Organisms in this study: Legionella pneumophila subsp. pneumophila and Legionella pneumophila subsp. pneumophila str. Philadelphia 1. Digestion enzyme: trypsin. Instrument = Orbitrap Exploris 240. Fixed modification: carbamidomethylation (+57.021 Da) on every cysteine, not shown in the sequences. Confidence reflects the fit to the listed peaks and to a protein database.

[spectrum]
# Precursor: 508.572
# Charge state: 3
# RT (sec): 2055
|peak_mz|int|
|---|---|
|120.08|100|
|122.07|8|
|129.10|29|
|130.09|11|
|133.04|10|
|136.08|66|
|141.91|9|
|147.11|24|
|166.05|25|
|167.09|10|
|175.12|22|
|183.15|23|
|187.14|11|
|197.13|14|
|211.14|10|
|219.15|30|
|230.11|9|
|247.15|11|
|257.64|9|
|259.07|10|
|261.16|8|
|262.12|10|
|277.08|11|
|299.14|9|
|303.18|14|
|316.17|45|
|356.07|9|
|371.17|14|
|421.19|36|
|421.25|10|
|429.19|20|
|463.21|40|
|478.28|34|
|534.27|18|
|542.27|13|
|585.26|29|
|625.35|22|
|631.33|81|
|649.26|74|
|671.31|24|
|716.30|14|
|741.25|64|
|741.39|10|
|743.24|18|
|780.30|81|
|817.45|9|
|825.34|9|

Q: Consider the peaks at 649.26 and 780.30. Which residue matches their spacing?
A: The residue mass of methionine (M) is 131.04, which matches the gap of 131.04.

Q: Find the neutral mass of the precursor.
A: Evaluating 3 × (m/z − 1.00728) gives 1522.694 Da.

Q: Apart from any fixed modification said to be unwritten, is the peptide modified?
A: Yes, it bears oxidation on M1.

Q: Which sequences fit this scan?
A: M(ox)RTEDMLPICNK (prob. 0.98)

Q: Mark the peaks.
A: 129.10 -> y1-H2O; 130.09 -> y1-NH3; 133.04 -> imm C(cam); 147.11 -> y1; 261.16 -> y2; 316.17 -> y5^2+; 371.17 -> int(PIC); 421.19 -> y3; 534.27 -> y4; 585.26 -> b5-CH4SO; 631.33 -> y5; 649.26 -> b5; 780.30 -> b6

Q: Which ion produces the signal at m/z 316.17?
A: Ion: y5^2+. m/z: 316.17. Corresponds to the last 5 residues (PICNK), charge 2+.

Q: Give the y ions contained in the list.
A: y1, y2, y3, y4 and y5.

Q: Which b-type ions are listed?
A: b5 and b6.

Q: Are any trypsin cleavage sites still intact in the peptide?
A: The number of missed sites is 1: after R2.